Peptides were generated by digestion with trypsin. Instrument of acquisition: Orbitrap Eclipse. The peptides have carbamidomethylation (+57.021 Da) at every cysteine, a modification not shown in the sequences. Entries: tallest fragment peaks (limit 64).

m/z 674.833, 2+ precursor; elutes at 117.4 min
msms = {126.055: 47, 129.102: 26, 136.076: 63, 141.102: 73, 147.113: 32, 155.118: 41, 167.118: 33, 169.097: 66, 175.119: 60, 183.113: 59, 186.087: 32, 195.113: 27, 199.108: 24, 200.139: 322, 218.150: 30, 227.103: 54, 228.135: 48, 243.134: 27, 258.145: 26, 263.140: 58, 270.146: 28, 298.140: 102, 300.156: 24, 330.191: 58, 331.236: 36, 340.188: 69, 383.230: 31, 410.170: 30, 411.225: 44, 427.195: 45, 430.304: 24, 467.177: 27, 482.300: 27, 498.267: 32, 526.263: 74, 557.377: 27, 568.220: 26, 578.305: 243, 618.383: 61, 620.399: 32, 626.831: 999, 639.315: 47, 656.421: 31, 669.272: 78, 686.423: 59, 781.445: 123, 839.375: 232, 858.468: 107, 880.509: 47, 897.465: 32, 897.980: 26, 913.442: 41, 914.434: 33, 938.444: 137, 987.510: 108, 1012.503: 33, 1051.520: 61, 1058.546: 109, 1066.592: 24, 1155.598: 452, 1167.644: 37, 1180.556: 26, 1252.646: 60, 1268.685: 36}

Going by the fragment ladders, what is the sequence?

The precursor at m/z 674.833 with charge 2+ has a neutral mass of 1347.651 Da.

The y series goes from the C-terminus, and its starting value is water plus a proton (19.018):
y1 147.113: +128.095 = K
y3 467.177: +320.064 = perhaps C(+57.02) + C(+57.02)
y4 568.220: +101.043 = T
y5 669.272: +101.052 = T
y7 839.375: +170.103 = possibly A + V, or G + L/I (order not shown)
y8 938.444: +99.069 = V
y9 1051.520: +113.076 = L/I
From: last y ion; to: whole peptide (MH+); difference: 297.14 = an unread stretch

The b ladder begins at 1.007 (a proton) and is read from the N-terminus:
b2 169.097: +168.090 = possibly A + P (order not shown)
b3 298.140: +129.043 = E
b4 411.225: +113.085 = L/I
b(n) 781.445: +370.220 = an unread stretch

Result: [168.090 Da]ELV[170.103 Da]TT[320.064 Da]K, incomplete where a mass is shown. Mass does not tell L from I, so L stands for either.

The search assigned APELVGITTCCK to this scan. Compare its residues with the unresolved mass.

168.090 Da is AP, whose residues add up to 168.090.
170.103 Da is GI, whose residues add up to 170.106.
320.064 Da is C(cam)C(cam), whose residues add up to 320.061.
The peptide's calculated mass is 1347.653 Da.

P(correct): 0.99
Ion assignments: 129.102 [y1-H2O], 141.102 [a2], 147.113 [y1], 169.097 [b2], 270.146 [a3], 298.140 [b3], 340.188 [int(PEL)], 383.230 [a4], 411.225 [b4], 467.177 [y3], 526.263 [y9++], 568.220 [y4], 639.315 [y11++], 669.272 [y5], 781.445 [b8], 839.375 [y7], 938.444 [y8], 1051.520 [y9]
Apparently also in the isolation window: NLPGSANVTTGQVYSTVIAK, charge 3, m/z 674.03; its peaks: 218.150 [y2], 228.135 [b2], 331.236 [y3], 430.304 [y4], 618.383 [y6], 880.509 [y8], 1012.503 [b11]